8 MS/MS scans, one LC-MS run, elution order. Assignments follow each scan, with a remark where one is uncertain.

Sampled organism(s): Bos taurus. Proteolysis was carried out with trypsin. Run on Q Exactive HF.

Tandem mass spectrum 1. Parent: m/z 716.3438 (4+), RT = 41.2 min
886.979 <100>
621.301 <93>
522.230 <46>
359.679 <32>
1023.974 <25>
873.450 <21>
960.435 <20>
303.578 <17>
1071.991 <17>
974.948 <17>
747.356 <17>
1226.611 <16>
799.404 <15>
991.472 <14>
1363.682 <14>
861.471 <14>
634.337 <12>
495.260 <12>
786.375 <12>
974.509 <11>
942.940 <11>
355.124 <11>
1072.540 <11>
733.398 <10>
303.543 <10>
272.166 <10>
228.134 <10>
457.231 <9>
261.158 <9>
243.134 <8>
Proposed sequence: RSYDVPPPPM[Oxidation]EPDHPFYSNISKDR selected as M+2 [highly likely, 85%]
Identified fragments:
mz,ion
1226.61,y10
1363.68,y11
974.95,y16++
1071.99,y18++
747.36,y19+++
522.23,b4
621.30,b5
359.68,b6++
228.13,int(NI)

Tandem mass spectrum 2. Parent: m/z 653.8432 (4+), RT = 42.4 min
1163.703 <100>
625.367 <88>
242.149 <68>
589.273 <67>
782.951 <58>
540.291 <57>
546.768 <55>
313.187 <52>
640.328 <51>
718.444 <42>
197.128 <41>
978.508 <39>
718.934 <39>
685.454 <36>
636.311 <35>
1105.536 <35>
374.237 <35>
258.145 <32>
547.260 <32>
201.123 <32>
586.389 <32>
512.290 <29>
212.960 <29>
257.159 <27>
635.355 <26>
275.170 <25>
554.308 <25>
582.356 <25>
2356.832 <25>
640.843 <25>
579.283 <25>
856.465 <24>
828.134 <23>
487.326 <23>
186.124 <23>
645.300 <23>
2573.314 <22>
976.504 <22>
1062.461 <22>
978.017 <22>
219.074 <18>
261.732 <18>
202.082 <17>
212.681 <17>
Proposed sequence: AVAAASGGAGDAM[Oxidation]ESGKPGPVQVVLVQK selected as M+2 [highly likely, 90%]
Identified fragments:
mz,ion
275.17,y2
374.24,y3
487.33,y4
586.39,y5
685.45,y6
1163.70,y11
582.36,y11++
718.44,y14++
782.95,y15++
856.47,y16++
978.02,y19++
242.15,b3
313.19,b4
257.16,y2-H2O
258.15,y2-NH3
1105.54,y23-NH3++
202.08,int(SGG)

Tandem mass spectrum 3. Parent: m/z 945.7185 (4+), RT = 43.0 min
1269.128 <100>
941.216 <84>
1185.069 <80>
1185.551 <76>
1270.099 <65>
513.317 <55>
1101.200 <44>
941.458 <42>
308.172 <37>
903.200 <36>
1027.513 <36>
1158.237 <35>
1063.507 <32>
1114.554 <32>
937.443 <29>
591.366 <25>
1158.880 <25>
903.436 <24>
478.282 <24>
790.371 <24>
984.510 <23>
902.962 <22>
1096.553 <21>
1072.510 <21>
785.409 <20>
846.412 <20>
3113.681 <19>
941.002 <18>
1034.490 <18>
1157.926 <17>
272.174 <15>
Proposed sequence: LGHGLLSGEYSKPAPESGDGEQVTEQKEVQDGIAPR selected as M+1 [highly likely, 85%]
Identified fragments:
mz,ion
272.17,y2
513.32,y5
984.51,y9
785.41,y14++
1185.07,y22++
790.37,y22+++
1269.13,y24++
846.41,y24+++
1034.49,y29+++
1063.51,y30+++
1101.20,y31+++
308.17,b3
478.28,b5
591.37,b6
1027.51,b10
1114.55,b11
1270.10,b25++
1096.55,b11-H2O
941.22,prec-NH3++++

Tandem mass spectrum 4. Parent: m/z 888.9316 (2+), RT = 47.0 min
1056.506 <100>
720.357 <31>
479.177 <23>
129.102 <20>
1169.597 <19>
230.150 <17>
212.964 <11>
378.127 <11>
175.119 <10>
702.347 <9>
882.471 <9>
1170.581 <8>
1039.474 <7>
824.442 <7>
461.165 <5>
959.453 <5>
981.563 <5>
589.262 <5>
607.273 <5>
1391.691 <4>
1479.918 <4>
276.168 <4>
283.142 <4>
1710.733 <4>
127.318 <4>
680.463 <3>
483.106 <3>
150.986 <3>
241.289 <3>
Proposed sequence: DDFTKIPNGVNGVEDR selected as M+1 [highly likely, 90%]
Identified fragments:
mz,ion
175.12,y1
959.45,y9
1056.51,y10
1169.60,y11
378.13,b3
479.18,b4
607.27,b5
720.36,b6
1039.47,y10-NH3
461.17,b4-H2O
589.26,b5-H2O
702.35,b6-H2O
230.15,int(TK)

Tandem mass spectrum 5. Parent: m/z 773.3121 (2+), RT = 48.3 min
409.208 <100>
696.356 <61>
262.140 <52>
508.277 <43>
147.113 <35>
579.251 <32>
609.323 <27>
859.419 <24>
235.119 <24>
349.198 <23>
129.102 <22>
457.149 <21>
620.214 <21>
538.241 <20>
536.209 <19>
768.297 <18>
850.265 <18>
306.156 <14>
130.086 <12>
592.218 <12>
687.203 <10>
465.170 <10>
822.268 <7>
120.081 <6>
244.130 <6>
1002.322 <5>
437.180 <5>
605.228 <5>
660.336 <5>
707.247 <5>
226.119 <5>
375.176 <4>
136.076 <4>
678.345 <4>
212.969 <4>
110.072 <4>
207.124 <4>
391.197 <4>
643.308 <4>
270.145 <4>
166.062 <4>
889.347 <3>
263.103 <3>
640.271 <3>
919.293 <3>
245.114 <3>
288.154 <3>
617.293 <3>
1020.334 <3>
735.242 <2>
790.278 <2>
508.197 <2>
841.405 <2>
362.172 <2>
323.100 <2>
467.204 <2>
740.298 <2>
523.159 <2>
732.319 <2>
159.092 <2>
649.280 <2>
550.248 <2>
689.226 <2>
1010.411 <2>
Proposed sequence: DDPHAC[Trioxidation]YSTVFDK [highly likely, 90%]
Identified fragments:
mz,ion
147.11,y1
262.14,y2
409.21,y3
508.28,y4
609.32,y5
696.36,y6
859.42,y7
1010.41,y8
465.17,b4
536.21,b5
687.20,b6
850.27,b7
129.10,y1-H2O
130.09,y1-NH3
244.13,y2-H2O
245.11,y2-NH3
391.20,y3-H2O
678.35,y6-H2O
841.41,y7-H2O
649.28,y11-H2O++
919.29,b8-H2O
1020.33,b9-H2O
437.18,a4
822.27,a7
207.12,int(PH-CO)
235.12,int(PH)
263.10,int(FD)
270.15,int(STV-H2O)
288.15,int(STV)
306.16,int(PHA)
362.17,int(VFD)
457.15,int(PHAC[Trioxidation])
523.16,int(HAC[Trioxidation]Y)
620.21,int(PHAC[Trioxidation]Y)
707.25,int(PHAC[Trioxidation]YS)
110.07,immonium H
120.08,immonium F
136.08,immonium Y

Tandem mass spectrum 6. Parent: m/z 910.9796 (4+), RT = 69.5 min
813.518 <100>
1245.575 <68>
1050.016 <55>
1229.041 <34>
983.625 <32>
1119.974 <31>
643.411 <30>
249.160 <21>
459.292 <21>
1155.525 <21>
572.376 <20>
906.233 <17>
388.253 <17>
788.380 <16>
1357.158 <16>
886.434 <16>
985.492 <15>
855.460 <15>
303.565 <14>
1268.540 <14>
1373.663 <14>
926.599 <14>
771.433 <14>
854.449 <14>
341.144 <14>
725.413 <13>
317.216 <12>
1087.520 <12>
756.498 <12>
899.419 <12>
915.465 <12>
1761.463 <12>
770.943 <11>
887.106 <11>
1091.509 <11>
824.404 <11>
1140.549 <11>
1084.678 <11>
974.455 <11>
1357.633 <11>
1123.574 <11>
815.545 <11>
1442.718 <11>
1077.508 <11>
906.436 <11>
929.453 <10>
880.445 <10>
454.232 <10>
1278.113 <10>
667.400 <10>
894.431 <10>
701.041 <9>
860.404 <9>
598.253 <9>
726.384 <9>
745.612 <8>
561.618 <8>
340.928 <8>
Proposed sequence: MIEDAEREGTIKPGDTIIEPTSGNTGIGLALAAAVK selected as M+2 [highly likely, 85%]
Identified fragments:
mz,ion
317.22,y3
388.25,y4
459.29,y5
572.38,y6
643.41,y7
756.50,y8
813.52,y9
926.60,y10
983.63,y11
1084.68,y12
770.94,y17++
1245.58,b11
1373.66,b12
985.49,b18++
1050.02,b19++
1278.11,b24++
1357.16,b26++
1140.55,b21-NH3++
906.23,prec-NH3++++

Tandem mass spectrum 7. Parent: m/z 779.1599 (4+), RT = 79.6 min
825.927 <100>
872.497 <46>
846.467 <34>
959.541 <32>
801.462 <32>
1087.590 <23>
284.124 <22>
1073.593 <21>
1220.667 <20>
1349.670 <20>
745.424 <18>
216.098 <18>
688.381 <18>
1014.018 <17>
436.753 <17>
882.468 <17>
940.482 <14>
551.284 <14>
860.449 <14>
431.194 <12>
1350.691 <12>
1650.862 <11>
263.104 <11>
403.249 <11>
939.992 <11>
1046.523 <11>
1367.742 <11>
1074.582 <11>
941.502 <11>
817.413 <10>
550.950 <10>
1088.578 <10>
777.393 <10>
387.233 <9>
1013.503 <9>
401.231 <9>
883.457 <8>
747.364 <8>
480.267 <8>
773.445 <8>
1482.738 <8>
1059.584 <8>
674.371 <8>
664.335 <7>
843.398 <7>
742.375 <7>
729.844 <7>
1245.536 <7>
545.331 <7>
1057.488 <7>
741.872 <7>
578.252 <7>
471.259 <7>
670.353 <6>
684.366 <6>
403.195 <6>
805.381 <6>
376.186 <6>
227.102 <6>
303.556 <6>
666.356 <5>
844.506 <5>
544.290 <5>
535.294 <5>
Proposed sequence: VFRPSTLASQFDLPADFFNLTAEEIKR selected as M+1 [almost certain, 99%]
Identified fragments:
mz,ion
545.33,y4
674.37,y5
745.42,y6
846.47,y7
1073.59,y9
1220.67,y10
1367.74,y11
684.37,y11++
1482.74,y12
741.87,y12++
777.39,y13++
1650.86,y14
825.93,y14++
550.95,y14+++
882.47,y15++
939.99,y16++
1013.50,y17++
403.25,b3
688.38,b6
801.46,b7
401.23,b7++
872.50,b8
436.75,b8++
959.54,b9
480.27,b9++
1087.59,b10
544.29,b10++
1349.67,b12
1350.69,y11-NH3
817.41,y14-NH3++
941.50,b9-H2O
471.26,b9-H2O++
535.29,b10-H2O++
844.51,a8
216.10,int(SQ)
263.10,int(FD)
284.12,int(PAD)
376.19,int(FDL)
431.19,int(PADF)
551.28,y14+++ isotope
742.38,y12++ isotope

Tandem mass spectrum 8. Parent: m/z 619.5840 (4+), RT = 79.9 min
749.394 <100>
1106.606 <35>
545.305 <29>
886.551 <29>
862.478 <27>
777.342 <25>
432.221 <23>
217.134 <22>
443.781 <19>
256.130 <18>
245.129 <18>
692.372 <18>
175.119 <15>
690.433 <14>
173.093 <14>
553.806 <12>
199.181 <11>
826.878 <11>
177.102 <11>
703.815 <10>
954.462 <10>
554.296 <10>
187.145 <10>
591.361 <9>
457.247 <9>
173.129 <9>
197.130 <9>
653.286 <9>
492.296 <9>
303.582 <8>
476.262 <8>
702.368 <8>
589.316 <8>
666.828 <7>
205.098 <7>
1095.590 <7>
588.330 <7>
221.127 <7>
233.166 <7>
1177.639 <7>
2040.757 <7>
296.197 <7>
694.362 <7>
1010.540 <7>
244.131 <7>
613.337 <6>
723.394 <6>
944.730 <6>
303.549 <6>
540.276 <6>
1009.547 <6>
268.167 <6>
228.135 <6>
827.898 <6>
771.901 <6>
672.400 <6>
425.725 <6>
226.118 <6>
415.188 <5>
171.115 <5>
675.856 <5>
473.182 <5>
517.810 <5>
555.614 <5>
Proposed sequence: ATTPVIM[Oxidation]VGPGTGVAPFIGFIQER selected as M+1 [more likely than not, 75%]; alternatively ATTPVIMVGP[Oxidation]GTGVAPFIGFIQER selected as M+1 [less likely, 10%]
Localization is not certain.
Identified fragments (top candidate):
mz,ion
175.12,y1
432.22,y3
545.31,y4
692.37,y5
749.39,y6
862.48,y7
1009.55,y8
1106.61,y9
553.81,y9++
1177.64,y10
589.32,y10++
173.09,b2
256.13,b3-H2O
171.12,int(VA)
177.10,int(GF-CO)
197.13,int(PV)
205.10,int(GF)
217.13,int(PF-CO)
228.14,int(GVA)
245.13,int(PF)
268.17,int(VAP)
457.25,int(PVIM[Oxidation])
613.34,int(PVIM[Oxidation]VG)